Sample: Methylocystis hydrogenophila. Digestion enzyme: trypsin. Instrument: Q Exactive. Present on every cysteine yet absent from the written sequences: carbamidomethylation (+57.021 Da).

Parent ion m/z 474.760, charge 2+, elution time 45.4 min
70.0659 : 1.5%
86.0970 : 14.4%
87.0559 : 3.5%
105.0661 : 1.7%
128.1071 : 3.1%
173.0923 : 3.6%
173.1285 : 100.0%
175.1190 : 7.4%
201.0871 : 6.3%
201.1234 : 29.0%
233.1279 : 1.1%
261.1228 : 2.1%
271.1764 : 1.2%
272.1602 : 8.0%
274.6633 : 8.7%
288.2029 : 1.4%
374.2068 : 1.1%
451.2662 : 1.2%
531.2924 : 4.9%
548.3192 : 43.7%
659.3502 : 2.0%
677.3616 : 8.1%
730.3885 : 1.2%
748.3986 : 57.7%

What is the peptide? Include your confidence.
SIAEPYIR (99%)

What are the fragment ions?
immonium P: 70.0659
immonium L/I: 86.0970
internal AE-CO: 173.0923
a2: 173.1285
y1: 175.1190
internal AE: 201.0871
b2: 201.1234
internal PY-CO: 233.1279
internal PY: 261.1228
y2-NH3: 271.1764
b3: 272.1602
y4²⁺: 274.6633
y2: 288.2029
internal PYI: 374.2068
y3: 451.2662
y4-NH3: 531.2924
y4: 548.3192
y5-H2O: 659.3502
y5: 677.3616
y6-H2O: 730.3885
y6: 748.3986